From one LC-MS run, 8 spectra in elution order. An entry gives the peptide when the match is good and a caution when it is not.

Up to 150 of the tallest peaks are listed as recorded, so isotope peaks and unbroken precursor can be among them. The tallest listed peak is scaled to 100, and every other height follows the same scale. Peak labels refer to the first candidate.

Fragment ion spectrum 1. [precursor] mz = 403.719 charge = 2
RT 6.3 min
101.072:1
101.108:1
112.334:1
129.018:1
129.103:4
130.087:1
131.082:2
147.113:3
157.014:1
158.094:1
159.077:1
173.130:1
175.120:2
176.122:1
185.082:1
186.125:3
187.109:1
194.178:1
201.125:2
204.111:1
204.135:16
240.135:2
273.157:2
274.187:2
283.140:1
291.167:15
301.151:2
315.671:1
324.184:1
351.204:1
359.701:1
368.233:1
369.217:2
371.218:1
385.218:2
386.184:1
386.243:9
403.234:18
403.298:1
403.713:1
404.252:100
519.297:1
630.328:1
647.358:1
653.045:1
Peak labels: no ion series assigned
Candidate: not identified

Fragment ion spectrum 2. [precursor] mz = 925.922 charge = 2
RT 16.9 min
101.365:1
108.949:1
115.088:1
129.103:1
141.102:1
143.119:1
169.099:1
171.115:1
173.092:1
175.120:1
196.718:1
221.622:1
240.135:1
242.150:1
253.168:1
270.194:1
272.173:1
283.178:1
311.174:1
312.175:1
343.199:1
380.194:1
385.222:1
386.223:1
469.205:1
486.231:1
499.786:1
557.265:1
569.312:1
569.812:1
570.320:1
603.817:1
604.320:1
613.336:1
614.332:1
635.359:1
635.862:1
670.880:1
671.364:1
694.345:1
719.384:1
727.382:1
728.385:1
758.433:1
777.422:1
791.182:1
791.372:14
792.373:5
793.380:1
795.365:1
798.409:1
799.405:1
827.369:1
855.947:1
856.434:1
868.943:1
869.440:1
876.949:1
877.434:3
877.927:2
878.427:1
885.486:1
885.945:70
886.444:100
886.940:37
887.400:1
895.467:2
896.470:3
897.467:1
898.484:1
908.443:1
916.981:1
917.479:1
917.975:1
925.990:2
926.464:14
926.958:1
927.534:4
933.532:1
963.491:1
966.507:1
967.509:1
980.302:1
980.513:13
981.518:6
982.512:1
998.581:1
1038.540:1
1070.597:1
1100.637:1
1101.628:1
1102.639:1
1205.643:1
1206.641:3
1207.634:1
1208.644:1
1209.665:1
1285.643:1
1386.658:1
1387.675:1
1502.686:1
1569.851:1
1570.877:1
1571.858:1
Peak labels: no ion series assigned
Candidate: unidentified

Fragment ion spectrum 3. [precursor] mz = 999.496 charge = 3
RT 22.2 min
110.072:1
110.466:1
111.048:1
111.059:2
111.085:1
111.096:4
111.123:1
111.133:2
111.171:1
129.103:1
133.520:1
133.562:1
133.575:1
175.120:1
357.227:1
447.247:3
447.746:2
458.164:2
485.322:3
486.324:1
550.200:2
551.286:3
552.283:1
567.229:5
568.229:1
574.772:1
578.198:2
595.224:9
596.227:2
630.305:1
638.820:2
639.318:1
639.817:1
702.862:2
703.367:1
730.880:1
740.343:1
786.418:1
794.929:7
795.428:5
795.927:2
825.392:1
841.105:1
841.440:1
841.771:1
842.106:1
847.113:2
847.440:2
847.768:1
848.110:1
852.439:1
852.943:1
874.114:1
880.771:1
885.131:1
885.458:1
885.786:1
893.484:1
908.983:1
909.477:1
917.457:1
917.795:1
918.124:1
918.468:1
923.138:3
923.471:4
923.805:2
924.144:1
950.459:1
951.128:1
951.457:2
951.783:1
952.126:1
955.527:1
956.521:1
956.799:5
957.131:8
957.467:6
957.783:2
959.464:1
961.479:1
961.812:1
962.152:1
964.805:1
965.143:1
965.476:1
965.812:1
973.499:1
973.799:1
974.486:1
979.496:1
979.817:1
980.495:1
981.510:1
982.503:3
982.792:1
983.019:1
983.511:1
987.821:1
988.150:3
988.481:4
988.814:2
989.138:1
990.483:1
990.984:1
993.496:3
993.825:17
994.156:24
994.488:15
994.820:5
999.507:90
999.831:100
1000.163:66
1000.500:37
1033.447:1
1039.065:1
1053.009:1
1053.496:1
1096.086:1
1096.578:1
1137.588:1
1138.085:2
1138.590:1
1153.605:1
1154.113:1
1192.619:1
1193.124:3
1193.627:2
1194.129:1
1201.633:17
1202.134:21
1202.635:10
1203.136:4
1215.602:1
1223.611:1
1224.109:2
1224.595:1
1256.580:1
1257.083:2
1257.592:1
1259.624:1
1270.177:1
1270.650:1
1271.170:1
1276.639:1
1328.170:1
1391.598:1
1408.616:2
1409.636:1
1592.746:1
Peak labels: no ion series assigned
Candidate: unidentified

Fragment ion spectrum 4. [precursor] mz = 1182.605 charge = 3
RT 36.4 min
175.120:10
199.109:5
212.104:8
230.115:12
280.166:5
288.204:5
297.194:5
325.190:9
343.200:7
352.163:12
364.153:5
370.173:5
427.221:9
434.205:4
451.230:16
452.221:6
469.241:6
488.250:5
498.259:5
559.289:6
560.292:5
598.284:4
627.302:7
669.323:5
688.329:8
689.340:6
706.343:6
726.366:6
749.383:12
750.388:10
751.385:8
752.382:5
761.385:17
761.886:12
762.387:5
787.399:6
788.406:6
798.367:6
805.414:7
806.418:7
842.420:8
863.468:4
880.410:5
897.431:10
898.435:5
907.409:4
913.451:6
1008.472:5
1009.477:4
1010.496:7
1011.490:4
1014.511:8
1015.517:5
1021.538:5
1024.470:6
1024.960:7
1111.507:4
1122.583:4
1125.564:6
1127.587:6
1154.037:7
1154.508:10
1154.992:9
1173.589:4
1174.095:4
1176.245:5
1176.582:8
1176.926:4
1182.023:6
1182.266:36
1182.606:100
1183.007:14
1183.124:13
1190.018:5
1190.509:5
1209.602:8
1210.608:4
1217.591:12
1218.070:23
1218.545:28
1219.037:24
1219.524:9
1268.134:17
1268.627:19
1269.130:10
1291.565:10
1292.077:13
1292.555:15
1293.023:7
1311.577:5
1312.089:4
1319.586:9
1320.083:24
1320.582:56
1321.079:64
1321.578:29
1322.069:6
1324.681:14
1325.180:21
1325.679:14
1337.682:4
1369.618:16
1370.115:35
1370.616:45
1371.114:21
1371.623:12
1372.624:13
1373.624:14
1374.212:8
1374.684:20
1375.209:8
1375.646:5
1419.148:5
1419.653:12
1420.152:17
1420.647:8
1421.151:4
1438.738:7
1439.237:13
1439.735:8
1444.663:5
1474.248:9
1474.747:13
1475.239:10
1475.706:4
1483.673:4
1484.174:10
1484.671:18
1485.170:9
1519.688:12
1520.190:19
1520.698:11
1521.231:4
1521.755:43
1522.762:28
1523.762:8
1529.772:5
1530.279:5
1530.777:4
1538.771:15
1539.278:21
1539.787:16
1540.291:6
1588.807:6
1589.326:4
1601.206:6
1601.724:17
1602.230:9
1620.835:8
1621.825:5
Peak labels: no ion series assigned
Candidate: no reliable match

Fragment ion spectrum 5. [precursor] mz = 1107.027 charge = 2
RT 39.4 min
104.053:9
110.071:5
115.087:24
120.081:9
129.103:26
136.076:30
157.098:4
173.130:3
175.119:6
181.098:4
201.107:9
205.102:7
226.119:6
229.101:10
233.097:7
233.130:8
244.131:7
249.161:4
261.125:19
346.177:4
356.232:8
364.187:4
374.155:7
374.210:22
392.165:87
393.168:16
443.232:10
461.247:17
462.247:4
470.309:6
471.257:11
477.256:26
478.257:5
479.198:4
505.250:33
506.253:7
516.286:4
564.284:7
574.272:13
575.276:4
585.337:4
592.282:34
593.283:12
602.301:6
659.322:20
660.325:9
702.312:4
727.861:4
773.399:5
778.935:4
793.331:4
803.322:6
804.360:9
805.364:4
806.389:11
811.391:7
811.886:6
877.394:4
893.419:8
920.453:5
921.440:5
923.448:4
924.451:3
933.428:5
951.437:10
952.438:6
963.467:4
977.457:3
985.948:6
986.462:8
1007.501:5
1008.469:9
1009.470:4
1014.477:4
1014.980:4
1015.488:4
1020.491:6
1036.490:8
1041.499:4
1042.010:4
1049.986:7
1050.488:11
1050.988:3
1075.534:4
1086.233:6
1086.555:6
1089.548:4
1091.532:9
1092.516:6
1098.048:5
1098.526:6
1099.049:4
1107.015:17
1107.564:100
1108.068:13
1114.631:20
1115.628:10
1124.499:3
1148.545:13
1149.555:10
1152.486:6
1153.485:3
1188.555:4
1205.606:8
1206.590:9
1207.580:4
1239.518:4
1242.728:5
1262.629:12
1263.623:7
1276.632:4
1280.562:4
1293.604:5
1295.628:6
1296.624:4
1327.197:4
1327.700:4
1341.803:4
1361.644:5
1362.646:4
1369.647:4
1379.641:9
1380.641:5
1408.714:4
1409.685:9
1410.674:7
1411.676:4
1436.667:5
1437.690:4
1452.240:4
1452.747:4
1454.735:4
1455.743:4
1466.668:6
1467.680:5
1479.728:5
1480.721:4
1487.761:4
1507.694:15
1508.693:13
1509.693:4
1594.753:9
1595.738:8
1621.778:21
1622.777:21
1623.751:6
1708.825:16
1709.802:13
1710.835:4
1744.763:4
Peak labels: no ion series assigned
Candidate: no confident match

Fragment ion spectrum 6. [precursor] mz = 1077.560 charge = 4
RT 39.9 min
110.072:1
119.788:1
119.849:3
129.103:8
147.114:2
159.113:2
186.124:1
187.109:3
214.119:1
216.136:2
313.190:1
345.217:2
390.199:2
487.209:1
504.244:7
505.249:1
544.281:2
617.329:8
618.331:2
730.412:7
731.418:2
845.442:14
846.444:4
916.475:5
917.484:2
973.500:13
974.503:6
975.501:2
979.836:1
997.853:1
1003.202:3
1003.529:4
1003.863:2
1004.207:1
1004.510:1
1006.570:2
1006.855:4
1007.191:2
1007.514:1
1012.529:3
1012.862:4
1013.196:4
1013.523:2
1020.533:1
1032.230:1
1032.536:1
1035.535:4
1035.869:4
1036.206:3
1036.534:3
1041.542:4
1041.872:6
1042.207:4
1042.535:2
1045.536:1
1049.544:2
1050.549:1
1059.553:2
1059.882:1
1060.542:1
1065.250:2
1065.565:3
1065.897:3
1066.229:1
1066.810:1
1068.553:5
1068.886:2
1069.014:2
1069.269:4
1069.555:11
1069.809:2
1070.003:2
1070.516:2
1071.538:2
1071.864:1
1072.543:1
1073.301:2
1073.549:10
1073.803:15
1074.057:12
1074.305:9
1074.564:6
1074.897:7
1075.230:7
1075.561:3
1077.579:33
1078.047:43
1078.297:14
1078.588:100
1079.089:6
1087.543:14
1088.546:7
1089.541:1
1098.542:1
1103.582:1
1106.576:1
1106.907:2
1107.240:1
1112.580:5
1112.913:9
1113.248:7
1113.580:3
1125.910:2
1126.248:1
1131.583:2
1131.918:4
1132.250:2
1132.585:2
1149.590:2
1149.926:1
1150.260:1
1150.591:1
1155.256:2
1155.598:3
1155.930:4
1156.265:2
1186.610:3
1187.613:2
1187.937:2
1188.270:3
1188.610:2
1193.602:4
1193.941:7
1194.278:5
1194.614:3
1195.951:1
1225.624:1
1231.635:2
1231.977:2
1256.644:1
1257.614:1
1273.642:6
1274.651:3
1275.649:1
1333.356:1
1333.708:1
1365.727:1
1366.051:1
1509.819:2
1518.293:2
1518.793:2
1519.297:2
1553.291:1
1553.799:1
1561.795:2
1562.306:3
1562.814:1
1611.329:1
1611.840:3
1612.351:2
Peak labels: no ion series assigned
Candidate: no confident match

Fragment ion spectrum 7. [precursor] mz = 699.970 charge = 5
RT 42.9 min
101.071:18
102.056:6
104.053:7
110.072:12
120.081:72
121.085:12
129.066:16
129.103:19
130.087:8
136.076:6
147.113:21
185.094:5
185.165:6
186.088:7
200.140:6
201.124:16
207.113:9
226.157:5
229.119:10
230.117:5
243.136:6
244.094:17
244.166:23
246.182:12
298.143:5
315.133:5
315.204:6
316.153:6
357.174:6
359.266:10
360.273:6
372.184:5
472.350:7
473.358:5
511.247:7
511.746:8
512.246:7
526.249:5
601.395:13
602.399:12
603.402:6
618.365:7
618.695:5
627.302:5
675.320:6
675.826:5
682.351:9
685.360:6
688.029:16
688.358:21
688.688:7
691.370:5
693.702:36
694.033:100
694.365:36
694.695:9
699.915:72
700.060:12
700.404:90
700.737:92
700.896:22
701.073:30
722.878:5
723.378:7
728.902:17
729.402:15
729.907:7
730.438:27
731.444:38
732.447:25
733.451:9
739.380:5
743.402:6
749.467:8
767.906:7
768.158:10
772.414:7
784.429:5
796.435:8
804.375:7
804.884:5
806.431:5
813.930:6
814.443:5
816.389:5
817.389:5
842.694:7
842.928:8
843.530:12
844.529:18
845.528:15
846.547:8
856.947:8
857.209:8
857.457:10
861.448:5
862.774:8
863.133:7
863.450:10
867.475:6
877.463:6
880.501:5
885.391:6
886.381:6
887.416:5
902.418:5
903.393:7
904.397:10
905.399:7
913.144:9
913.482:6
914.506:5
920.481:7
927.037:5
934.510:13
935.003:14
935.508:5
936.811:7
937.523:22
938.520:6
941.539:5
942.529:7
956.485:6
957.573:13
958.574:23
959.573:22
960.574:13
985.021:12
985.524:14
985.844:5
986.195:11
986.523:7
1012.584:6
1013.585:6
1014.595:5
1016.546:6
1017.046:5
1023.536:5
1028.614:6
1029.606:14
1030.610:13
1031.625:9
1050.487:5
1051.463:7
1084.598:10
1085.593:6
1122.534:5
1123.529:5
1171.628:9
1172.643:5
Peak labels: no ion series assigned
Candidate: unknown

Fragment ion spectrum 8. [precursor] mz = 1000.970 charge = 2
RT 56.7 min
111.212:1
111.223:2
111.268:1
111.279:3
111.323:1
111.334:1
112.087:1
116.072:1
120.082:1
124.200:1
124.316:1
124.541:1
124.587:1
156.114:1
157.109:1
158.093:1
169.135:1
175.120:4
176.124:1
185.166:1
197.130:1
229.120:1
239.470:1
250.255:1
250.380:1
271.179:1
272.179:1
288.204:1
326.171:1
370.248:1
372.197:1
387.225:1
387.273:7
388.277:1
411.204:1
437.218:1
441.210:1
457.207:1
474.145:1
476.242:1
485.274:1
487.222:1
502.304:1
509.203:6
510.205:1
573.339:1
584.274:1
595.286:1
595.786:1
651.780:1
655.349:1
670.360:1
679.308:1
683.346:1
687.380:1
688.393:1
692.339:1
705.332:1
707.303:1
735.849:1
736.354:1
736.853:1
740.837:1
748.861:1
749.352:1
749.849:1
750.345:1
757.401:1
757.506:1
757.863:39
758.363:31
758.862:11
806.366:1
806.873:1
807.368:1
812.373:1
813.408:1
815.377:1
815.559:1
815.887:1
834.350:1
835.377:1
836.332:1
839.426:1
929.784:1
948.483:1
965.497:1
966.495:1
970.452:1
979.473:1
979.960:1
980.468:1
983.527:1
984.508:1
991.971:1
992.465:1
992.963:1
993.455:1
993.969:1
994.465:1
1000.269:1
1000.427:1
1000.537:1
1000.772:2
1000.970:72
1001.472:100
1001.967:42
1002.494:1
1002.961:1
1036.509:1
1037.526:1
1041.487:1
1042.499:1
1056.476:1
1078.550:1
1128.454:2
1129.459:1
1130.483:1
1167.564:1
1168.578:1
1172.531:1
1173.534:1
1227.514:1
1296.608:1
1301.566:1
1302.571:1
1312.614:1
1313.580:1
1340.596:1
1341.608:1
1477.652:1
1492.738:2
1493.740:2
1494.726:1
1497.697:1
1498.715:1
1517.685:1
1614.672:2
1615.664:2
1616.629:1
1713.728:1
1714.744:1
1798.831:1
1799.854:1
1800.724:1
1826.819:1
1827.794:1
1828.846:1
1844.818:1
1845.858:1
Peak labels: no ion series assigned
Candidate: not identified

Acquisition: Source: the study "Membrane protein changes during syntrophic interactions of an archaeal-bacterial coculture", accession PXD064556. The study covers Nitratidesulfovibrio vulgaris str. Hildenborough and Methanococcus maripaludis S2. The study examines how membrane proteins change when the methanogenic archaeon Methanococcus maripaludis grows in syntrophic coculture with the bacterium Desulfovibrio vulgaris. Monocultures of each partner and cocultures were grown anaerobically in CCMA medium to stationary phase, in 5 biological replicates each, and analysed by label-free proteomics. The sample: material: whole cells; medium: CCMA medium, anaerobic, 37 °C; time: stationary phase. Protease for the digest: trypsin. Acquisition details: instrument Orbitrap Exploris 480, fragmentation HCD.